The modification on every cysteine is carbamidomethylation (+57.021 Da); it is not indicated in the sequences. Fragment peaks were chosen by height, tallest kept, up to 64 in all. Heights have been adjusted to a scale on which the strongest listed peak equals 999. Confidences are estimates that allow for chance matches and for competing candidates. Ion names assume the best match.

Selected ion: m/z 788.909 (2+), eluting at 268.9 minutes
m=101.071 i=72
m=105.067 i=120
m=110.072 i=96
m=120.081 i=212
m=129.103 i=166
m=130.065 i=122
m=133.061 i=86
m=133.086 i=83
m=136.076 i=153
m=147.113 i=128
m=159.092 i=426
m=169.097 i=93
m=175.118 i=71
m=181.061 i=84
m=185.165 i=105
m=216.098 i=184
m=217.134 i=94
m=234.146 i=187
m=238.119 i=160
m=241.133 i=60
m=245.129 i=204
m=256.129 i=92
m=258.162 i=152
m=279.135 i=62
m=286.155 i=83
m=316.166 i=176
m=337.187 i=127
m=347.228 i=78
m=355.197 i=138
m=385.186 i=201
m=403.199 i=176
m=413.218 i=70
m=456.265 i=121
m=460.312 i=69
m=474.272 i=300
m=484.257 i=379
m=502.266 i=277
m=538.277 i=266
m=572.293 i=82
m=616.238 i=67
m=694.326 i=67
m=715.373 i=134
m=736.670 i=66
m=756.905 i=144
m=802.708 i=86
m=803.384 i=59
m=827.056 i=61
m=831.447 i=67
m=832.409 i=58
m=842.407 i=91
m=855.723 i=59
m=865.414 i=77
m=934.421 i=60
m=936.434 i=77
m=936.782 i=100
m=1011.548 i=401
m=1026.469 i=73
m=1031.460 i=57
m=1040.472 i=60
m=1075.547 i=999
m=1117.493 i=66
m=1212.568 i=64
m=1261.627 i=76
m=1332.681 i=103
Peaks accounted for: 147.113 (y1 +K), 234.146 (y2 +S), 347.228 (y3 +I), 460.312 (y4 +L), 1075.547 (y10), 538.277 (y10^2+), 1332.681 (y13 +ASV), 715.373 (y14^2+ +P), 245.129 (b2 +FP), 316.166 (b3 +A), 403.199 (b4 +S), 502.266 (b5 +V), 803.384 (b8 +PM[+15.9949]G), 1117.493 (b11 +AQD), 129.103 (y1-18), 1011.548 (y10-64), 385.186 (b4-18), 484.257 (b5-18), 1212.568 (b12-18), 217.134 (a2), 474.272 (a5), 756.905 (prec-64^2+), 169.097 (PA internal), 238.119 (PAS-18 internal), 256.129 (PAS internal), 355.197 (PASV internal), 616.238 (PM[+15.9949]GAQD internal), 101.071 (immonium Q), 120.081 (immonium F)
Best hit: FPASVPM[+15.9949]GAQDLISK
Match confidence: 99%
Formula: C70H113N17O22S; Bonds covered: 10 of 14; Taxon: Homo sapiens

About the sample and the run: This sample is of Homo sapiens origin. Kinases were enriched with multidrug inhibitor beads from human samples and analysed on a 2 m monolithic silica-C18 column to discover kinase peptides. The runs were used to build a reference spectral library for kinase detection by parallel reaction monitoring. Sample conditions: extract: multidrug inhibitor bead kinase enrichment; method: 2 m monolithic silica-C18 column, Q Exactive. Proteolysis was carried out with trypsin. The fragments were produced by HCD.